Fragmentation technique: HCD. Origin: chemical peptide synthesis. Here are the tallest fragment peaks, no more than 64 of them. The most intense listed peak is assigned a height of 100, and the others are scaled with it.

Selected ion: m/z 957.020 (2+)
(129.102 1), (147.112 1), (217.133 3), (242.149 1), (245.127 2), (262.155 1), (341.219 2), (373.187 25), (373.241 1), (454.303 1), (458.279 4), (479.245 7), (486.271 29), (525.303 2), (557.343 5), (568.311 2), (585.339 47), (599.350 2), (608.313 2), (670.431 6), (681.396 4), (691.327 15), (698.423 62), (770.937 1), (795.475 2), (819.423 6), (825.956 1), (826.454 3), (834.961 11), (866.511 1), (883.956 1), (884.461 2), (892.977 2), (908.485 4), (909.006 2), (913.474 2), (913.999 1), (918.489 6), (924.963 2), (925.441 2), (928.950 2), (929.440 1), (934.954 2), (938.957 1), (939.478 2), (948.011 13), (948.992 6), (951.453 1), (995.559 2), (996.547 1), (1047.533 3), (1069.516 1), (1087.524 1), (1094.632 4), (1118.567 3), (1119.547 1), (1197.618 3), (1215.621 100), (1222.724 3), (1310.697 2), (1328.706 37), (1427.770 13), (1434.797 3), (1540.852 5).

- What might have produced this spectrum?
  PFQLVLPAEVKPDSSSAK (99%)

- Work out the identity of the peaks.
  147.112 y1 +K; 479.245 y5; 691.327 y7 +PD; 819.423 y8 +K; 918.489 y9 +V; 1047.533 y10 +E; 1118.567 y11 +A; 1215.621 y12 +P; 608.313 y12²⁺; 1328.706 y13 +L; 1427.770 y14 +V; 1540.852 y15 +L; 770.937 y15²⁺; 834.961 y16²⁺ +Q; 908.485 y17²⁺ +F; 245.127 b2 +PF; 373.187 b3 +Q; 486.271 b4 +L; 585.339 b5 +V; 698.423 b6 +L; 795.475 b7 +P; 866.511 b8 +A; 995.559 b9 +E; 1094.632 b10 +V; 1222.724 b11 +K; 1434.797 b13 +PD; 129.102 y1-H2O; 1197.618 y12-H2O; 1310.697 y13-H2O; 825.956 y16-H2O²⁺; 826.454 y16-NH3²⁺; 568.311 b5-NH3; 681.396 b6-NH3; 217.133 a2; 458.279 a4; 557.343 a5; 670.431 a6; 948.011 parent-H2O²⁺; 242.149 int. QL; 341.219 int. QLV; 454.303 int. QLVL; 525.303 int. PAEVK

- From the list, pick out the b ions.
  b2, b3, b4, b5, b6, b7, b8, b9, b10, b11 and b13.

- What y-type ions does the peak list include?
  y1, y5, y7, y8, y9, y10, y11, y12, y13, y14, y15, y16 and y17.